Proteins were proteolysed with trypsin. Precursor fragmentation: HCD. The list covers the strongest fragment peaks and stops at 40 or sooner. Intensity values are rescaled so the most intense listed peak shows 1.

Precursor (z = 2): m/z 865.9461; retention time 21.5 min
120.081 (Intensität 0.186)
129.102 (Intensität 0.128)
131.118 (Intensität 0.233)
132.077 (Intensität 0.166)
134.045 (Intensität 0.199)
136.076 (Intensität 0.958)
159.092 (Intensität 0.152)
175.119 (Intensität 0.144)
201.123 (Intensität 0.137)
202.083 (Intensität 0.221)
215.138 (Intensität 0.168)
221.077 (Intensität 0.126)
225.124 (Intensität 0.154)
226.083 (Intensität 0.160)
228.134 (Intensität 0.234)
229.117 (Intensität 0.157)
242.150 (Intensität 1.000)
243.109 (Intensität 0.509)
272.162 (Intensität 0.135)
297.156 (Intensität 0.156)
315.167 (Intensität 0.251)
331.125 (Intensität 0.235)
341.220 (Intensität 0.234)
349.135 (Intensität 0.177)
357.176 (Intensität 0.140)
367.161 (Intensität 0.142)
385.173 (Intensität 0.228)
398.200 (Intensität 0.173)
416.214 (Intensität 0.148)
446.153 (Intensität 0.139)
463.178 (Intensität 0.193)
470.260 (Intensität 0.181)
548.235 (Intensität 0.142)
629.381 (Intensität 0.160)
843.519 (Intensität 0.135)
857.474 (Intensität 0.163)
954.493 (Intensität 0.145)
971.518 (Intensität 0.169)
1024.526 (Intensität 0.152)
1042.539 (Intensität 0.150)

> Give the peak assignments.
{"y(1) +D": 134.045, "y(2) +S": 221.077, "y(3) +Q": 349.135, "y(4) +N": 463.178, "b(2) +LQ": 242.150, "b(3) +V": 341.220, "b(4) +E": 470.260, "b(10)": 1042.539, "y(3)-H2O": 331.125, "y(4)-NH3": 446.153, "b(2)-NH3": 225.124, "b(10)-H2O": 1024.526, "int(TGL)": 272.162, "int(QVE)": 357.176}

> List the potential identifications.
* LQVELDSVTGLLNQSD (confidence 99%)

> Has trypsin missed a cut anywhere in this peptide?
None.

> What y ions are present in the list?
y1, y2, y3 and y4.